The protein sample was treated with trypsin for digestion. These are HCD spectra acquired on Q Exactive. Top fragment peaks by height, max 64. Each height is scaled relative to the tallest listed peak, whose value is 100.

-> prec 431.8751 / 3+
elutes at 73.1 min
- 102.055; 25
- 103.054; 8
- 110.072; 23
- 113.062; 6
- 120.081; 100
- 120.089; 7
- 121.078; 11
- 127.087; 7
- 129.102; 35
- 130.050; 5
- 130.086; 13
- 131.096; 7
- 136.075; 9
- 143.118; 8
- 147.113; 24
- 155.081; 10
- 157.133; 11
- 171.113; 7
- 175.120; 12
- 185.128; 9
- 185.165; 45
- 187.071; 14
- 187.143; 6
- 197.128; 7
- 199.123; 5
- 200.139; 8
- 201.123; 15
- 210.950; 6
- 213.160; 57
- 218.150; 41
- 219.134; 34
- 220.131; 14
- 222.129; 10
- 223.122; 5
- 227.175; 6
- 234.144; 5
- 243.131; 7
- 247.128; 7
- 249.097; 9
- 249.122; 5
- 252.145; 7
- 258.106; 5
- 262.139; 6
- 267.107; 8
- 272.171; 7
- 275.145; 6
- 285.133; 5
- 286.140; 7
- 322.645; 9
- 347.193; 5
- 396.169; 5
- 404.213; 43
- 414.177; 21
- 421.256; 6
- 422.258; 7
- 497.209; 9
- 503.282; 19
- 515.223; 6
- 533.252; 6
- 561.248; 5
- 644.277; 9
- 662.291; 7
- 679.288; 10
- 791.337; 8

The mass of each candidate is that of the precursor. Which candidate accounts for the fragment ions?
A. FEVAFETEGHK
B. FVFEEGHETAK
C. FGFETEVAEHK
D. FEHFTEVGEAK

D
Count the b and y ions that match: 2 for A, 2 for B, 1 for C and 11 for D.

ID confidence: 99%
Marked peaks:
102.055  imm. E
110.072  imm. H
120.081  imm. F
129.102  y1-H2O
130.086  y1-NH3
147.113  y1
187.071  internal GE
200.139  y2-H2O
201.123  y2-NH3
218.150  y2
249.097  internal EH-H2O
249.122  a2
252.145  y5^2+
258.106  internal GEA
267.107  internal EH
285.133  internal HF
286.140  internal EVG
322.645  b5-H2O^2+
347.193  y3
396.169  b6^2+
404.213  y4
414.177  b3
503.282  y5
515.223  internal EHFT
533.252  a4
561.248  b4
644.277  b5-H2O
662.291  b5
791.337  b6